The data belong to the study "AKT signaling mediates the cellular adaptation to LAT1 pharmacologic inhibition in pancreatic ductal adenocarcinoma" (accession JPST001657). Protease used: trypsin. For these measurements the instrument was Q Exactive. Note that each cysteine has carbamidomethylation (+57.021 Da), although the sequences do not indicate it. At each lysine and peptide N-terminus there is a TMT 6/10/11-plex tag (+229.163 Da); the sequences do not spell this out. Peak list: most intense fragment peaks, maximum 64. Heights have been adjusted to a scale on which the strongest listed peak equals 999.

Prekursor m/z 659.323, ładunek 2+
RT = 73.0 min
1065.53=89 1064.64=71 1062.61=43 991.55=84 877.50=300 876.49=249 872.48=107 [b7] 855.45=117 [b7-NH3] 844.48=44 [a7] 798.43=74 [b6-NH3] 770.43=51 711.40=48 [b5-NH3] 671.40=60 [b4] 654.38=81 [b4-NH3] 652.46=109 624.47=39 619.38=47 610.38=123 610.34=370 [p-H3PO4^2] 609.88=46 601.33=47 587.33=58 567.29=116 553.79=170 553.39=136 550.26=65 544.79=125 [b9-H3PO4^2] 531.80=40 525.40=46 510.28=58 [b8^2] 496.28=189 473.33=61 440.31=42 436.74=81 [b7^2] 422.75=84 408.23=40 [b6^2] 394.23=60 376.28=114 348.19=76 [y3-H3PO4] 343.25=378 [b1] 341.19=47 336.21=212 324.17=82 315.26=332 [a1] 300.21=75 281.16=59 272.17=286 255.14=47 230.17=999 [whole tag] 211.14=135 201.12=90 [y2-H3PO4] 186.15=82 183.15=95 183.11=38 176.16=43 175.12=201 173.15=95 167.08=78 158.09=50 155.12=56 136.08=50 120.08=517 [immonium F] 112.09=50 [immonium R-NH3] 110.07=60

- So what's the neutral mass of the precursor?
  The value is 1316.631 Da, the product of (m/z − 1.00728) and 2.

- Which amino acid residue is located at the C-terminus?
  Residue: leucine or isoleucine (L/I).

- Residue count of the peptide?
  It contains 10 residues.

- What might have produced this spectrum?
  IRGDGSGFS[Phospho]L, 0.99

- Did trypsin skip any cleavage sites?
  Yes: after R2 (1 in all).